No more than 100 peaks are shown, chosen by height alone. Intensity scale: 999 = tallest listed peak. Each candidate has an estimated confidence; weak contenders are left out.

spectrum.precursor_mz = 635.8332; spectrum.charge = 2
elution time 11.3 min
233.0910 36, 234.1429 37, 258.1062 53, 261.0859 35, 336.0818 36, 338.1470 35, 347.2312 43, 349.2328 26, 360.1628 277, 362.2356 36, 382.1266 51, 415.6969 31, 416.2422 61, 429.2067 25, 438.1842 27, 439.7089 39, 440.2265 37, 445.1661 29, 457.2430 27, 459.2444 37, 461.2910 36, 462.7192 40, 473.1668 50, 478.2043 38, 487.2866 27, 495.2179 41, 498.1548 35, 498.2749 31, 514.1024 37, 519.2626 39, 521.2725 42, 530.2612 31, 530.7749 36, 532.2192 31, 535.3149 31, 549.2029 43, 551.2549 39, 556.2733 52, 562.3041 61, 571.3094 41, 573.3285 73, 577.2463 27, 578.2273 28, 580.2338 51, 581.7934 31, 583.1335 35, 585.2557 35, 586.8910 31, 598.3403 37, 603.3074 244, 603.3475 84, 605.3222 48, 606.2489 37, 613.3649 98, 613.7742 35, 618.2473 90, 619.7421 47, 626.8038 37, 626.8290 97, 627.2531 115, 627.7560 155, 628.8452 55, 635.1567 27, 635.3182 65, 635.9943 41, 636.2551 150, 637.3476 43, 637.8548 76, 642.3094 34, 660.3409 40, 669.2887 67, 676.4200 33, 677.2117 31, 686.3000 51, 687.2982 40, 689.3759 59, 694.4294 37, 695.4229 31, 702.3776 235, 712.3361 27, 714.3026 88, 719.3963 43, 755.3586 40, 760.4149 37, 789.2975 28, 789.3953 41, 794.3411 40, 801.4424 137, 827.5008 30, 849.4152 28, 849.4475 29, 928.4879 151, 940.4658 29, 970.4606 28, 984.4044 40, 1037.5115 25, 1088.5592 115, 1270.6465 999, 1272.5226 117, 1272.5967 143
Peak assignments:
234.1429,y2 +SK
347.2312,y3 +L
694.4294,y6 +HPL
416.2422,y7^2 +H
571.3094,y9^2 +FY
577.2463,b4
714.3026,b5 +H
462.7192,b7^2 +PL
1037.5115,b8 +L
519.2626,b8^2
676.4200,y6-18
562.3041,y9-18^2
686.3000,a5
626.8290,parent-18^2
1270.6465,parent
687.2982,a5 13C
Putative peptide: EFYHHPLLSK
ID confidence: 90%
Calculated monoisotopic mass: 1269.6506 Da
Precursor error: +1.0 ppm
Intensity explained: 26%
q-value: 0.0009
Observed mass: 1269.652 Da

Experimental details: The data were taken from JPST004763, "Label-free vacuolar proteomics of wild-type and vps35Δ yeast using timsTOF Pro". This one is from Saccharomyces cerevisiae. Experimental condition: strain: BY4741; material: isolated vacuoles; genotype: vps35 deletion; time: stationary phase. Peptides were produced with trypsin as the protease. Data were collected on timsTOF Pro.